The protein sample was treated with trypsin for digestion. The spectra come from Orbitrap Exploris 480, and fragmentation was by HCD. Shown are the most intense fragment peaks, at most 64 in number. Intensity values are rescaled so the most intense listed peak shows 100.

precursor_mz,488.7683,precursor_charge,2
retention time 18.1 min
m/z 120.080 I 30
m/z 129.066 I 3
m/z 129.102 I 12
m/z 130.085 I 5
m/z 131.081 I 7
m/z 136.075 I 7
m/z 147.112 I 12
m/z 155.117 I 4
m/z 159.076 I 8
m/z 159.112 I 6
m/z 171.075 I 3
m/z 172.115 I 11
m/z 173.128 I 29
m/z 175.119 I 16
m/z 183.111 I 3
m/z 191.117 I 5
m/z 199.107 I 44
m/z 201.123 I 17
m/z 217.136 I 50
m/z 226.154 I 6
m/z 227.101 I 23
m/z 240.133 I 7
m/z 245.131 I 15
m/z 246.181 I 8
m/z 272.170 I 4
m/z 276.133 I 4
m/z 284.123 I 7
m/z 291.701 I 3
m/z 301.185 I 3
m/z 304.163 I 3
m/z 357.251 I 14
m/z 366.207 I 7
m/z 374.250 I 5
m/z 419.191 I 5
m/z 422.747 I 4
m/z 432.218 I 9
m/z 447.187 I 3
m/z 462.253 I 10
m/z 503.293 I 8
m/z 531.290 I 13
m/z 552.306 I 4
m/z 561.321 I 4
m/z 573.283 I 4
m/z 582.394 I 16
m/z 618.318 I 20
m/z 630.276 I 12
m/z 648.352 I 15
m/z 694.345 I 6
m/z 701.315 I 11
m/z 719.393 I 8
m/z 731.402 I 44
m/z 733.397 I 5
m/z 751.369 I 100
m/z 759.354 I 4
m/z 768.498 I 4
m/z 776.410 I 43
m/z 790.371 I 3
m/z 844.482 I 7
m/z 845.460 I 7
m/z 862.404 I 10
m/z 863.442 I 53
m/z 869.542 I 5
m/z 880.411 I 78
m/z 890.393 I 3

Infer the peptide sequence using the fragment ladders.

Converting the precursor at m/z 488.7683 (2+) to neutral mass gives 975.522 Da.

y series | from C-terminus | start H2O + H+ (19.018):
y1 147.112: +128.094 = K
y2 246.181: +99.069 = V
y4 462.253: +216.072 = a gap that could be D + T, or E + S
y5 561.321: +99.068 = V
y6 648.352: +87.031 = S
y7 719.393: +71.041 = A
y8 776.410: +57.017 = G
y9 863.442: +87.032 = S
Difference between MH+ and the last y ion: 113.09 = L/I

Sequence with mass gaps: LSGASV<216.072>VK. Any L could be I.

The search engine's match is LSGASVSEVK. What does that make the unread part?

Gap 216.072 -> SE (216.075)
Peptide mass: 975.524 Da (calculated).

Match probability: 99%
Matched peaks: 147.112 y1; 246.181 y2; 462.253 y4; 561.321 y5; 648.352 y6; 719.393 y7; 776.410 y8; 863.442 y9; 201.123 b2; 129.102 y1-H2O; 130.085 y1-NH3; 183.111 b2-H2O; 240.133 b3-H2O; 173.128 a2